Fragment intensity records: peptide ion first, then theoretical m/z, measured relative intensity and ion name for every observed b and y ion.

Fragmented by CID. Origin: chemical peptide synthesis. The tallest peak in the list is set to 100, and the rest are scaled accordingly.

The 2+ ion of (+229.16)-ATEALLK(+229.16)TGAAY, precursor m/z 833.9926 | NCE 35
301.207 [6] <b1>
402.255 [4] <b2>
531.298 [17] <b3>
593.384 [32] <b7^2>
602.335 [17] <b4>
643.908 [23] <b8^2>
672.419 [34] <b9^2>
707.937 [68] <b10^2>
715.419 [31] <b5>
743.456 [100] <b11^2>
839.482 [8] <y6>
952.567 [16] <y7>
1065.651 [9] <y8>
1136.688 [15] <y9>
1185.761 [6] <b7>
1265.730 [6] <y10>
1366.778 [9] <y11>

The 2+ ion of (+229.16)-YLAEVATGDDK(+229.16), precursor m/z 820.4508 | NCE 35
376.276 [100] <y1>
393.234 [45] <b1>
491.303 [83] <y2>
506.318 [46] <b2>
577.355 [43] <b3>
606.330 [12] <y3>
663.351 [38] <y4>
706.397 [100] <b4>
764.399 [48] <y5>
805.466 [64] <b5>
835.436 [64] <y6>
876.503 [42] <b6>
934.504 [53] <y7>
977.551 [23] <b7>
1034.572 [6] <b8>
1063.547 [29] <y8>
1134.584 [46] <y9>
1149.599 [55] <b9>
1247.668 [29] <y10>
1264.626 [54] <b10>

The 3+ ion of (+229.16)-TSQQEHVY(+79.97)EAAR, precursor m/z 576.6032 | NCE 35
175.119 [7] <y1>
246.156 [5] <y2>
317.193 [18] <y3>
331.218 [2] <b1>
345.136 [4] <y5^2>
394.671 [8] <y6^2>
418.250 [13] <b2>
446.236 [18] <y4>
463.200 [100] <y7^2>
470.738 [87] <b6^2>
520.272 [50] <b7^2>
527.721 [21] <y8^2>
546.308 [23] <b3>
591.751 [2] <y9^2>
641.787 [23] <b8^2>
655.780 [2] <y10^2>
674.367 [19] <b4>
689.265 [100] <y5>
699.296 [1] <y11^2>
706.308 [37] <b9^2>
741.827 [58] <b10^2>
777.345 [20] <b11^2>
788.334 [84] <y6>
803.410 [53] <b5>
925.393 [22] <y7>
940.469 [8] <b6>
1039.537 [2] <b7>
1054.435 [3] <y8>

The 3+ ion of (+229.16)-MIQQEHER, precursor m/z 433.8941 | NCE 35
175.119 [48] <y1>
221.114 [38] <y3^2>
285.635 [17] <y4^2>
304.162 [32] <y2>
349.664 [8] <y5^2>
361.211 [43] <b1>
413.694 [19] <y6^2>
441.220 [68] <y3>
470.236 [11] <y7^2>
474.295 [100] <b2>
498.760 [33] <b6^2>
563.282 [65] <b7^2>
570.263 [65] <y4>
602.353 [59] <b3>
698.322 [46] <y5>
730.412 [14] <b4>
826.380 [3] <y6>
859.455 [19] <b5>